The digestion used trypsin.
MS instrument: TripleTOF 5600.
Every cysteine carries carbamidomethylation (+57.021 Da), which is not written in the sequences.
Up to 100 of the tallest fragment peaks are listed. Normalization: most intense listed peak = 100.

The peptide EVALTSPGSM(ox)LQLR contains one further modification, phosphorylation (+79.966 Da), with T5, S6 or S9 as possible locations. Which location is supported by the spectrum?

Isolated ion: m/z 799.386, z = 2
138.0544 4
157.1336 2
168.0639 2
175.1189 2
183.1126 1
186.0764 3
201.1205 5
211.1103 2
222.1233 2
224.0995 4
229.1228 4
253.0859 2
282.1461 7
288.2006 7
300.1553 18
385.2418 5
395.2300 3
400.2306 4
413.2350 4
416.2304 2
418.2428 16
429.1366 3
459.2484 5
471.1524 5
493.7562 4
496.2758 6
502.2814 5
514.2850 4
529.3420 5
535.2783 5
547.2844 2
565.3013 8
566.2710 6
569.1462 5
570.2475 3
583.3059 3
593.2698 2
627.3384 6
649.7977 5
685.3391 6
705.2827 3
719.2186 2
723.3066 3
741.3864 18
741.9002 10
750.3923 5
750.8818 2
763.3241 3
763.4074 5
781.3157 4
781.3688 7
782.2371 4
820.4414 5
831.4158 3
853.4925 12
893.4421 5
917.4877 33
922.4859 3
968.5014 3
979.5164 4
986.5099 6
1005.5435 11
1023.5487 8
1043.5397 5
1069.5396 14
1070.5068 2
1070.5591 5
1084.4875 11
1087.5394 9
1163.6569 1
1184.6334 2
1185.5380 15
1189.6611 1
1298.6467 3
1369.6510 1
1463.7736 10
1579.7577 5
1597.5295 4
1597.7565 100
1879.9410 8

When tested against b5 at 514.2850 and y9 at 1084.4875, the placement at S6 holds and the placement at T5 does not. A modification at S6 accounts for y6 at 763.4074, y7 at 820.4414 and y8 at 917.4877, whereas one at S9 does not. The site is S6: EVALTS(ph)PGSM(ox)LQLR.

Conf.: near certain
Peaks accounted for: y1 at 175.1189; a2 at 201.1205; b2-H2O at 211.1103; b2 at 229.1228; b3-H2O at 282.1461; y2 at 288.2006; b3 at 300.1553; a4 at 385.2418; b4-H2O at 395.2300; b4 at 413.2350; y8 2+ at 459.2484; y9-H3PO4 2+ at 493.7562; b5-H2O at 496.2758; b5 at 514.2850; y4 at 529.3420; b6-H3PO4 at 583.3059; y10 2+ at 593.2698; y12 2+ at 685.3391; precursor-H3PO4 2+ at 750.3923; y6 at 763.4074; y7 at 820.4414; y8-CH4SO at 853.4925; y8 at 917.4877; y9-H3PO4 at 986.5099; y9 at 1084.4875; y10-H3PO4 at 1087.5394; y10 at 1185.5380; y12 at 1369.6510; precursor at 1597.7565